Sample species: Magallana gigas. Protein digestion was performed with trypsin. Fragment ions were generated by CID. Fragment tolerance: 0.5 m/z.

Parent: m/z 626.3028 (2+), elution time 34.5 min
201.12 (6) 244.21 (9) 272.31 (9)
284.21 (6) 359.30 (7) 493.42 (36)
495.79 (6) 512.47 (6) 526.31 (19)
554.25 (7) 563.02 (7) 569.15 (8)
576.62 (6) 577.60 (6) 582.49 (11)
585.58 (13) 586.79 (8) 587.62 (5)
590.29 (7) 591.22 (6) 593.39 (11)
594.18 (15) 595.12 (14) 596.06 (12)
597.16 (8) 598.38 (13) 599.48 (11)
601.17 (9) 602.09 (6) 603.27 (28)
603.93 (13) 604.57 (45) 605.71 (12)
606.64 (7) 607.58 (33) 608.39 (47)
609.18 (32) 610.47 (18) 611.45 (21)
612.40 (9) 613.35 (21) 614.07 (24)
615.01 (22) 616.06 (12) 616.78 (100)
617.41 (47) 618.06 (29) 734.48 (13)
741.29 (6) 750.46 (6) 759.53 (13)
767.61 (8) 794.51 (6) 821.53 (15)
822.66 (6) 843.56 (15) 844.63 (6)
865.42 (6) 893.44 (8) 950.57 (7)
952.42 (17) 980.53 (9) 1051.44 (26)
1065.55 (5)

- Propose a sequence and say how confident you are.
  VSDESIQGNFR [firm, 99%]

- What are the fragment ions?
  284.21,b3-H2O
493.42,y4
613.35,b6-H2O
617.41,prec-H2O++
734.48,y6
759.53,b7
821.53,y7
822.66,y7 13C
950.57,y8
1065.55,y9

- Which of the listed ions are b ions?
  b7.

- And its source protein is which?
  Uncharacterized protein (A0A8W8L5Y1), residues 1019 to 1029 (shared; other genes: 1).